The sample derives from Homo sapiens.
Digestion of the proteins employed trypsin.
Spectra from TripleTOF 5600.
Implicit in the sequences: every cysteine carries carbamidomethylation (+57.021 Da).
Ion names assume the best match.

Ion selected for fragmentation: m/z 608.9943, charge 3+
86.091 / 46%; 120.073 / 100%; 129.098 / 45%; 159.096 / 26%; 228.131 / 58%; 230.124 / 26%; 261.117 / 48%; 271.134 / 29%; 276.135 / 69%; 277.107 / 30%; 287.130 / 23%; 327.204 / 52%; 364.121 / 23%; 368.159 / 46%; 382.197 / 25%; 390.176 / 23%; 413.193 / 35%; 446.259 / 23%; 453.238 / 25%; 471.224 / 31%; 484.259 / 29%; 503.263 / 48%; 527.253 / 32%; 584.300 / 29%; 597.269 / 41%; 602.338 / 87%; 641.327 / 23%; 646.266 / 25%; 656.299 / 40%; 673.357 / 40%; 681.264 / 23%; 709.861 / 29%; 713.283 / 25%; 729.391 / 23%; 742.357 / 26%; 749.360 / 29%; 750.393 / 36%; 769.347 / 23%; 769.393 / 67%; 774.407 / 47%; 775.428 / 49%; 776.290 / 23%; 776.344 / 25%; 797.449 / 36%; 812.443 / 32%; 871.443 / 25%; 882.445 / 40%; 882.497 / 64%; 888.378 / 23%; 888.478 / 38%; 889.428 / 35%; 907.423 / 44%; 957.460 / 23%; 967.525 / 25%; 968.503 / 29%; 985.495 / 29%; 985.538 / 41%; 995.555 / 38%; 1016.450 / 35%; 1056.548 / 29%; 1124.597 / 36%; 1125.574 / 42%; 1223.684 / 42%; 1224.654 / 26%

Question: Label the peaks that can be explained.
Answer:
- 527.253: y4+
- 656.299: y5+ +E
- 769.393: y6+ +I
- 995.555: y8+ +IL
- 1124.597: y9+ +E
- 1223.684: y10+ +V
- 276.135: b2+ +FQ
- 390.176: b3+ +N
- 503.263: b4+ +I
- 602.338: b5+ +V
- 775.428: b13++
- 812.443: b7-H2O+
- 327.204: int. NIV

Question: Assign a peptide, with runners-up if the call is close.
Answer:
  FQNIVVEILIENHEK (confidence 99%)

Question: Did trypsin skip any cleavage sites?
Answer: Zero missed sites.

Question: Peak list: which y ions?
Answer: y4, y5, y6, y8, y9 and y10.

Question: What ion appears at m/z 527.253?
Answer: m/z 527.253 is y4+: the last 4 residues (NHEK), charge 1+.

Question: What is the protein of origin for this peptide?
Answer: Rho GTPase-activating protein 10 (ARHGAP10, A1A4S6), residues 558 to 572.